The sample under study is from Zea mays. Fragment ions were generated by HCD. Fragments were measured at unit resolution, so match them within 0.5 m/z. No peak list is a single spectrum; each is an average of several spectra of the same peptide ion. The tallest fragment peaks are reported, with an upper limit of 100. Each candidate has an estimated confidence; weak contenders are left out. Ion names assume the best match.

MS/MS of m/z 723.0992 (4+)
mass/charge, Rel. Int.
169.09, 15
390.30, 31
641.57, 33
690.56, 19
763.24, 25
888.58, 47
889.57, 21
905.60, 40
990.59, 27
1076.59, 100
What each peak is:
390.30,y3+ +DKK
888.58,y8+
1076.59,y10+ +ST
763.24,b14-H2O++ or b14-NH3++
889.57,y8+ iso1
Peptide matches:
1. ASQDPATIHEDVYDASLSTNDVAVDKK [60%]
2. other [40%]